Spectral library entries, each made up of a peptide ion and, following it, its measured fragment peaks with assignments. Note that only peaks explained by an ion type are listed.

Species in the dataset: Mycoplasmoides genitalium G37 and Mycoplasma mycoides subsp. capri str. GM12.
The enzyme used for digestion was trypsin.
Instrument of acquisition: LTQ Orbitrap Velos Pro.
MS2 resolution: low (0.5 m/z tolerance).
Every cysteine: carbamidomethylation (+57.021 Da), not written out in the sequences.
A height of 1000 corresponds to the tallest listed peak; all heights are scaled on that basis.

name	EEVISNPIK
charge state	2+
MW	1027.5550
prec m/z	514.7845
| m/z (Th) | Relative intensity | Ion |
| :-: | :-: | :-: |
| 241.17 | 21 | b2-H2O |
| 340.19 | 114 | b3-H2O |
| 357.35 | 52 | y3 |
| 385.90 | 93 | y7^2 |
| 453.31 | 459 | b4-H2O |
| 471.43 | 106 | y4 or b4 |
| 506.07 | 117 | p-H2O^2 |
| 558.44 | 1000 | y5 |
| 654.42 | 36 | b6-H2O |
| 671.63 | 301 | y6 |
| 672.65 | 93 | y6+i |
| 770.63 | 72 | y7 |
| 771.57 | 18 | y7+i |
| 864.70 | 159 | b8-H2O |
//
How sure: confident